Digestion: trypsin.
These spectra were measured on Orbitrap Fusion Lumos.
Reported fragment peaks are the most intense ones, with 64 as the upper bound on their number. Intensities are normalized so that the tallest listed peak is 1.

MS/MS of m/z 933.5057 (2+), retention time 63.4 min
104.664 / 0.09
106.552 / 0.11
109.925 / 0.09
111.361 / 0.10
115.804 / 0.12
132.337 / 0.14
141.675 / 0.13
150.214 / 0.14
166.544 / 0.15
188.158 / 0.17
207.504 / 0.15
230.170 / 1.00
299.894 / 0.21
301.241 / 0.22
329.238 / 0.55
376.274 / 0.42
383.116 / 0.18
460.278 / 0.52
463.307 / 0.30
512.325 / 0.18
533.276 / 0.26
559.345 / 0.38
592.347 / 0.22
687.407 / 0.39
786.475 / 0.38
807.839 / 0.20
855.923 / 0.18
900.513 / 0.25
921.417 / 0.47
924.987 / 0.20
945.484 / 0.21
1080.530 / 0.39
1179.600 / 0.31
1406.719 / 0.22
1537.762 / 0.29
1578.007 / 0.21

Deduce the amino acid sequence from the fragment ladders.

In neutral form, the 2+ precursor at m/z 933.5057 has a mass of 1864.997 Da.

Reading from the C-terminal end, the y series starts at water plus a proton (19.018):
y1 376.274: +357.256 = K(+229.16)
y2 463.307: +87.033 = S
y3 592.347: +129.040 = E
y? 1080.530: +488.183 = an unassigned stretch
y? 1179.600: +99.070 = V
y? 1406.719: +227.119 = perhaps A + R, or L/I + N, or Q + V (order unknown)
y? 1537.762: +131.043 = M
MH+ - last y ion: 328.24 = V with the terminal +229.16

b series, read from the N-terminus, starting from a proton (1.007):
b1 329.238: +328.231 = V with the terminal +229.16
b2 460.278: +131.040 = M
b3 559.345: +99.067 = V
b4 687.407: +128.062 = Q
b5 786.475: +99.068 = V
b6 900.513: +114.038 = N

The complement of y 592.347 lies 374.15 from b 900.513: an unassigned stretch

These steps get as far as (tmt)-VMVQVN[374.15 Da]ESK(tmt), leaving the gaps open.

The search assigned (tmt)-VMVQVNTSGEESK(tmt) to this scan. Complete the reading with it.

- TSGE: calculated 374.144, observed 374.15
Its calculated mass is 1864.997 Da, and the precursor gives 1864.997.

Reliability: very strong, 99%
Assigned peaks: tag ion 230.170, b1 329.238, b2 460.278, y1 376.274, y8 1080.530, b4 687.407, b5 786.475, b3 559.345, y9 1179.600, y2 463.307, y12 1537.762, b6 900.513, y3 592.347, y11 1406.719, a1 301.241, precursor-NH3++ 924.987